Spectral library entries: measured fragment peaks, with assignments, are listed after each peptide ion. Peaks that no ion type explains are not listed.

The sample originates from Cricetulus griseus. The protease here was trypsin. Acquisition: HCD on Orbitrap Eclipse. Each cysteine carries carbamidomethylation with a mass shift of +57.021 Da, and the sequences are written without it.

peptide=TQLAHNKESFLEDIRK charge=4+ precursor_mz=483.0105
200.139 223 y3-NH3^2
208.652 345 y3^2
230.113 810 b2
266.165 148 y4^2
321.682 146 y5-H2O^2
322.188 198 int. LAH
387.227 145 y6^2
416.298 739 y3
505.933 498 y12^3
529.614 354 y13^3
529.948 424 y13^3 13C
531.327 597 y4
567.309 804 y14^3
642.360 224 y5-H2O
660.365 999 y5
689.870 195 y11^2
773.449 440 y6
Confidence: 0.99

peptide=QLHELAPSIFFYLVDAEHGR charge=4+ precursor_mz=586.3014
201.124 339 int. SI
215.104 117 int. VD
232.139 119 y2
249.159 188 int. YL-CO
261.158 115 int. IF
267.149 384 int. FF-CO
277.156 256 int. YL
283.144 269 int. FY-CO
295.142 259 int. FF
311.139 183 int. FY
369.201 261 y3
392.190 190 y7^2
424.222 150 int. FYL
429.727 148 b8-H2O^2
448.735 235 y8^2
458.206 196 int. FFY
495.272 121 b9^2
498.242 131 y4
530.267 412 y9^2
550.946 125 y14^3
551.284 143 y14^3 13C
569.281 317 y5
603.797 331 y10^2
621.335 242 b5
675.351 254 b6-NH3
677.328 338 y11^2
684.301 880 y6
692.371 689 b6
783.371 999 y7
858.448 323 b8-H2O
876.456 245 b8
896.461 656 y8
989.554 171 b9
1059.520 322 y9
Confidence: 0.99